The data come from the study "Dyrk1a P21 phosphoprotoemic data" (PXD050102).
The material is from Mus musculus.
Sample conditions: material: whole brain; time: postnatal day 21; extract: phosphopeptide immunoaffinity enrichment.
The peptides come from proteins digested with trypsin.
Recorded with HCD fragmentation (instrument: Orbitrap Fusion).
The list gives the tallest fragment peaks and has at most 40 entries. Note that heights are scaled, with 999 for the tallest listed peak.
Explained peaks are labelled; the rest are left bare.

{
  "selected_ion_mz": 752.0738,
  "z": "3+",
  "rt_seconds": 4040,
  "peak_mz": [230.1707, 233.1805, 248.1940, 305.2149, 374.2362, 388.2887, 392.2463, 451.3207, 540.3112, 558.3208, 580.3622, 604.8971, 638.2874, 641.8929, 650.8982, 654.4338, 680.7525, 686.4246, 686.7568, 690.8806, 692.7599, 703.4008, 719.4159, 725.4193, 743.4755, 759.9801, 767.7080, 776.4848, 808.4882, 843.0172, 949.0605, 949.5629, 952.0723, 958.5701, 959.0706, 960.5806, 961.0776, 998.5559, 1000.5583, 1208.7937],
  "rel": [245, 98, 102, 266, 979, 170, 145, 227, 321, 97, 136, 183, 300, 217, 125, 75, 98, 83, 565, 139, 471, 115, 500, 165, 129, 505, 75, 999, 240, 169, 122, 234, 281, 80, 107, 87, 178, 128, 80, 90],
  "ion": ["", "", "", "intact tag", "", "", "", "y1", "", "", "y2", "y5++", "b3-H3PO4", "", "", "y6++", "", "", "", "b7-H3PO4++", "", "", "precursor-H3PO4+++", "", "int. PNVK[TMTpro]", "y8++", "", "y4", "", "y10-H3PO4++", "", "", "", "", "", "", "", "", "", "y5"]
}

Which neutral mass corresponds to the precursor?
The calculation (m/z − 1.00728) × 3 returns 2253.200 Da.

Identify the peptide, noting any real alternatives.
[TMTpro]-S[Phospho]PS[Phospho]PNVK[TMTpro]PVEK[TMTpro]
Est. probability: 0.99

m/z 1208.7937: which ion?
The signal at m/z 1208.7937 is annotated y5: the last 5 residues (KPVEK), charge 1+.

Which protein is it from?
BCLAF1 and THRAP3 family member 3 (Bclaf3, A2AG58), residues 78 to 88.

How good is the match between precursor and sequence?
By calculation the m/z is 752.0737, which means an error of +0.1 ppm.

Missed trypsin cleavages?
The peptide contains none.